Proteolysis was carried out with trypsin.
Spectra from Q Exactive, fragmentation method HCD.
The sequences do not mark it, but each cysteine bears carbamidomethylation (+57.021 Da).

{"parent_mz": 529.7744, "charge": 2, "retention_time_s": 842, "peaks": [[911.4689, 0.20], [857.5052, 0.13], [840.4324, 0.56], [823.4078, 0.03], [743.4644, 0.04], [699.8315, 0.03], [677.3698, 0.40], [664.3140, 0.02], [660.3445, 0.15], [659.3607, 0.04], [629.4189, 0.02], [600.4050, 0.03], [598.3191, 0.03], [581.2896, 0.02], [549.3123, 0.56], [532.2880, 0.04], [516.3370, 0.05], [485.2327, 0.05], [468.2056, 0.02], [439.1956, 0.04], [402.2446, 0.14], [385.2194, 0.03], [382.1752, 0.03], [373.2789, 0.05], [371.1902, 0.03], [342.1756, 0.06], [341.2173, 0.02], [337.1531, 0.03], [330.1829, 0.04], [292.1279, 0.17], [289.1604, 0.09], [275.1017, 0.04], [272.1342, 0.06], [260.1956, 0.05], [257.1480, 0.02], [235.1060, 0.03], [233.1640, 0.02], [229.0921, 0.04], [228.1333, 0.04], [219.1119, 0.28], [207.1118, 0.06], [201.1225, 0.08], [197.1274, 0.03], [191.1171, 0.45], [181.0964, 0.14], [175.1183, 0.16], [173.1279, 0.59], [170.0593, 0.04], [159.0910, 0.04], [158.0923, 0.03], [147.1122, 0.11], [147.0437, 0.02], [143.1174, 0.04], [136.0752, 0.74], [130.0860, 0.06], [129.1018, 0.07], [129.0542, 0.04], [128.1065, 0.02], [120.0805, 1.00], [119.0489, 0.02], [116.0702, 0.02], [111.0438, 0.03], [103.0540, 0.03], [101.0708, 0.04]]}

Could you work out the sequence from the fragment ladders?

The precursor has m/z 529.7744 and charge 2+, which gives a neutral mass of 1057.534 Da.

We read the y series from the C-terminus, starting from water plus a proton (19.018):
y1 175.1183: +156.1005 = R
y2 289.1604: +114.0421 = N
y3 402.2446: +113.0842 = L/I
y4 549.3123: +147.0677 = F
y5 677.3698: +128.0575 = Q
y6 840.4324: +163.0626 = Y
y7 911.4689: +71.0365 = A
Remaining mass between the last y ion and MH+: 147.07 = F

b series, read from the N-terminus, beginning at a proton (1.007):
b2 219.1119: +218.1046 = a mass that would fit A + F
b3 382.1752: +163.0633 = Y

Record: peptide FAYQFLNR, matched; mass 1057.535 Da, calculated. The ladders do not distinguish L from I.

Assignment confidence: near certain
Fragment matches: imm Q 101.0708, imm F 120.0805, imm Y 136.0752, y_1-NH3 158.0923, y_1 175.1183, a_2 191.1171, int. AY-CO 207.1118, b_2 219.1119, int. LN 228.1333, int. AY 235.1060, y_2-NH3 272.1342, y_2 289.1604, int. YQ 292.1279, b_3 382.1752, y_3-NH3 385.2194, y_3 402.2446, int. YQF 439.1956, y_4-NH3 532.2880, y_4 549.3123, y_5-NH3 660.3445, y_5 677.3698, y_6-NH3 823.4078, y_6 840.4324, y_7 911.4689